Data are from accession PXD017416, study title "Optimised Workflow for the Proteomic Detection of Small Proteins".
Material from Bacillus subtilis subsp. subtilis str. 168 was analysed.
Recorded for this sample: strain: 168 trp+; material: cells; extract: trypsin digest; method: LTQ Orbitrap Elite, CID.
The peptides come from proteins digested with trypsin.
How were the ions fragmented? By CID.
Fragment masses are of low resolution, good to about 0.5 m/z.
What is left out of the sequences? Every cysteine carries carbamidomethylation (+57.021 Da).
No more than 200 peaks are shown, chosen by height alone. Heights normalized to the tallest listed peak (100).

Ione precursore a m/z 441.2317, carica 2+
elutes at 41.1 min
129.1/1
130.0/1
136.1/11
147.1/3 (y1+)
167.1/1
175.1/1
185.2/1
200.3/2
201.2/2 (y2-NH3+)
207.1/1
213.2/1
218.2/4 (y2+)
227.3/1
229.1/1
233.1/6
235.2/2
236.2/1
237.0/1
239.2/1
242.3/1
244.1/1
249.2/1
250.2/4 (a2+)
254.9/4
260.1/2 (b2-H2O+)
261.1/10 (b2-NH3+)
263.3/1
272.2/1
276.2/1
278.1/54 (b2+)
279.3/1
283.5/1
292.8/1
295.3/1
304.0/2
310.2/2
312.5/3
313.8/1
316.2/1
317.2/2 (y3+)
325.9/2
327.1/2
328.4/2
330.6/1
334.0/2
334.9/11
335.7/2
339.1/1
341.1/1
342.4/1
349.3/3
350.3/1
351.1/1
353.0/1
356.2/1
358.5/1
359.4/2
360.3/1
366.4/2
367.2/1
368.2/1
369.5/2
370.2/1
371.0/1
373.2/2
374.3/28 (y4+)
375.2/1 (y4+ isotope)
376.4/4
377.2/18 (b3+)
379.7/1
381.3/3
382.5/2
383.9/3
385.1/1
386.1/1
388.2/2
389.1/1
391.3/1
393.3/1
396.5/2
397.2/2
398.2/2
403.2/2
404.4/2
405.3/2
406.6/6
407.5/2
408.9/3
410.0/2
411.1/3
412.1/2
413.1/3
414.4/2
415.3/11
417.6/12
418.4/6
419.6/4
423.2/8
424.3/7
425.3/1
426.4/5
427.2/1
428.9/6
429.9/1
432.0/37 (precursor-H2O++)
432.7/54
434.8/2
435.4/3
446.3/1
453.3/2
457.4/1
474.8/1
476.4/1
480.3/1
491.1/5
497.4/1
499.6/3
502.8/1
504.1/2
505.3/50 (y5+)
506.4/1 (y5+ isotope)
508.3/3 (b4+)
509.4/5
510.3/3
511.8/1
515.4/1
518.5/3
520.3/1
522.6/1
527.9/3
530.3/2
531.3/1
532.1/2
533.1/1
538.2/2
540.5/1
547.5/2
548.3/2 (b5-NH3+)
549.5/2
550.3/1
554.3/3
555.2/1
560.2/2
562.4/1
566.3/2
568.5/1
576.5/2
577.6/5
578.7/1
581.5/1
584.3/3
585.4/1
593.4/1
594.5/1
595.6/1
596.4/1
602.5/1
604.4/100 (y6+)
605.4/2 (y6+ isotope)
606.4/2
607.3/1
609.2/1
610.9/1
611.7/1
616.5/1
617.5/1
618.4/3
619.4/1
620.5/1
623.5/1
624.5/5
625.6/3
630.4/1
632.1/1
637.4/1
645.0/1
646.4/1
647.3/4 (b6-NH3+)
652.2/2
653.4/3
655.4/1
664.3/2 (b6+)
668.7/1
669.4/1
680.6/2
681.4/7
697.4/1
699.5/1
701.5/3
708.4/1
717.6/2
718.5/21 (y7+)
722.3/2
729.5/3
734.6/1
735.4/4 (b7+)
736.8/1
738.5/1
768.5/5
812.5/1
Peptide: YNVMGVAK
P(correct): 99%
Other possibilities: none close
Modifications: none
Theoretical neutral mass: 880.4477 Da
Mass error: +1.3 ppm
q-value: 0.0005
Taxon: Bacillus subtilis
Observed mass: 880.449 Da
Termini: one end was not made by the enzyme